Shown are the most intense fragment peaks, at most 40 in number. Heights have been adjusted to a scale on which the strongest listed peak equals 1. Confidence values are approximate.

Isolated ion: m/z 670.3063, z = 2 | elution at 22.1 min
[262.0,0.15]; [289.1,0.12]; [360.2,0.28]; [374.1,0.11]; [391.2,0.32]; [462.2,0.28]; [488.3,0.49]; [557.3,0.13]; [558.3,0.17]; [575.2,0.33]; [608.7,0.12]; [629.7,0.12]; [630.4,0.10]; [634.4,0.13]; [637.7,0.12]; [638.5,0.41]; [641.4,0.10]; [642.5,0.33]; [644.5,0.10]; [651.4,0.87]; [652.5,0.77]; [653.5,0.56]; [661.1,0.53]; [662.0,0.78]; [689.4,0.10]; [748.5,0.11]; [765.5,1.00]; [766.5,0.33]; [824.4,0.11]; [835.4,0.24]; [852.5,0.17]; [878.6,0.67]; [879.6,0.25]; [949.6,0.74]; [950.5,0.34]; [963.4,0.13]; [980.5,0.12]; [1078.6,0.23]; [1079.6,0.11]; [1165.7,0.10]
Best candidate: M[+15.9949]NEALNYQANR
Est. probability: 99%
Mods: oxidation on M1; Molecular formula: C54H86N18O20S; Calculated monoisotopic mass: 1338.5986 Da; Precursor mass error: -0.4 ppm; Cleavages seen: 8 of 10
Identified fragments: 262.0 is b2, 289.1 is y2, 360.2 is y3, 374.1 is b3-NH3, 391.2 is b3, 462.2 is b4, 488.3 is y4, 557.3 is b5-H2O, 558.3 is b5-NH3, 575.2 is b5, 634.4 is y5-NH3, 651.4 is y5, 661.1 is precursor-H2O++, 689.4 is b6, 765.5 is y6, 766.5 is y6 M+1, 824.4 is a7, 835.4 is b7-NH3, 852.5 is b7, 878.6 is y7, 879.6 is y7 M+1, 949.6 is y8, 950.5 is y8 M+1, 963.4 is b8-NH3, 980.5 is b8, 1078.6 is y9, 1079.6 is y9 M+1

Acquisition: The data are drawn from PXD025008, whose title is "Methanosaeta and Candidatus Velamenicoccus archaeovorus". Conditions of this sample: run type: fraction series; organism: Methanosaeta and Candidatus Velamenicoccus archaeovorus (enrichment culture); material: cells; medium: methanogenic medium with limonene as carbon source; fraction: gel slice 10. The digesting enzyme was trypsin. Data were collected with CID fragmentation on LTQ Orbitrap Velos. Low-resolution MS/MS; allow 0.5 m/z on fragment masses.